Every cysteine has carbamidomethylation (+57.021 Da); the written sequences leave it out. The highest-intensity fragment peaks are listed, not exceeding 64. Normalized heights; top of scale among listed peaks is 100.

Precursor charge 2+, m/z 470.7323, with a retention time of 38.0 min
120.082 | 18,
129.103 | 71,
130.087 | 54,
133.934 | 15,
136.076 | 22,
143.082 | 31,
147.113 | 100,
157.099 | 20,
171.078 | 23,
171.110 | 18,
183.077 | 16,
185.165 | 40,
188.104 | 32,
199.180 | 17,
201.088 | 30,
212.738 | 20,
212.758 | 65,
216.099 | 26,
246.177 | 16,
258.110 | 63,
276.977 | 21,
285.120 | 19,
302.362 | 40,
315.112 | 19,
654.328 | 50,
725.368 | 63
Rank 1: NTACTFVK, highly likely
Modifications: only the fixed ones; Molecular formula: C40H65N11O13S; Monoisotopic mass: 939.4484 Da; Cleavages seen: 4 of 7; Observed mass: 939.450 Da
Annotation:
  120.082 imm F
  129.103 y1-H2O
  130.087 y1-NH3
  147.113 y1
  188.104 a2
  216.099 b2
  246.177 y2
  654.328 y5
  725.368 y6

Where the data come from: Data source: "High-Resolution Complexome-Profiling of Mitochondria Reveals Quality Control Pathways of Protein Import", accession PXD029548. Sample species: Saccharomyces cerevisiae. Mitochondria (1 mg) isolated by differential centrifugation, solubilised in 1% digitonin, separated by blue native gradient PAGE, cryo-sliced (300 µm); slices digested and analysed by LC-MS/MS on an Orbitrap Exploris 480. Conditions of this sample: material: isolated mitochondria; extract: digitonin-solubilised protein complexes, blue native gel slice; fraction: gel slice 113. The digest was prepared with trypsin. Recorded on Orbitrap Exploris 480.